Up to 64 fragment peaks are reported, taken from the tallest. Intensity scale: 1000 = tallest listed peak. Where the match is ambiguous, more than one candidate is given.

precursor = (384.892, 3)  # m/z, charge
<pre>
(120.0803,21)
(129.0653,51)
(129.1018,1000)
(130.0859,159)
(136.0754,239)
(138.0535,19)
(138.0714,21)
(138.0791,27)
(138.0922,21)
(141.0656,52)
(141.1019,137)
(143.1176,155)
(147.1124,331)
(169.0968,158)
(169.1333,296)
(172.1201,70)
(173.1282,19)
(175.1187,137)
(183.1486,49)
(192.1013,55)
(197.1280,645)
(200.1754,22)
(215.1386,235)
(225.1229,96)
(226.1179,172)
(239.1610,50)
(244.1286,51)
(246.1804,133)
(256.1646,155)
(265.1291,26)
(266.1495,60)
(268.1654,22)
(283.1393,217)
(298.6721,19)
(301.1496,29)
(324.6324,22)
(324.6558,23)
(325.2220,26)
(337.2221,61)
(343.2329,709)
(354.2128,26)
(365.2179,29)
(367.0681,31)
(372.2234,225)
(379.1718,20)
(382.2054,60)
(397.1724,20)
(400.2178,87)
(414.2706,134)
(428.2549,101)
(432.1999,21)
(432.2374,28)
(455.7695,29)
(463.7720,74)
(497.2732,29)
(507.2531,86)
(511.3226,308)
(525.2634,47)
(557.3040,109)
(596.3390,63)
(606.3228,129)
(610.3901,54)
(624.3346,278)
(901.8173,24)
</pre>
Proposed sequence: ELGDKVPAPVK (99%)
PTMs: none
Monoisotopic mass: 1151.6550 Da
Backbone bonds with an ion: 7 of 10
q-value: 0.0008
Fragment annotation: [(129.1018, "y1-H2O"), (130.0859, "y1-NH3"), (147.1124, "y1"), (172.1201, "y3^2"), (215.1386, "a2"), (225.1229, "b2-H2O"), (246.1804, "y2"), (256.1646, "y5^2"), (266.1495, "int(PAP)"), (268.1654, "int(VPA)"), (301.1496, "int(GDK)"), (325.2220, "y3-H2O"), (343.2329, "y3"), (365.2179, "int(VPAP)"), (397.1724, "b4-H2O"), (400.2178, "int(GDKV)"), (414.2706, "y4"), (455.7695, "y9^2"), (511.3226, "y5"), (525.2634, "b5-H2O"), (610.3901, "y6"), (624.3346, "b6-H2O")]

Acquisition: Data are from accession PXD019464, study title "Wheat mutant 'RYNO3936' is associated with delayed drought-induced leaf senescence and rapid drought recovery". The analysed material came from Triticum aestivum. Recorded for this sample: material: leaf. The peptides come from proteins digested with trypsin. The instrument used was Orbitrap Fusion.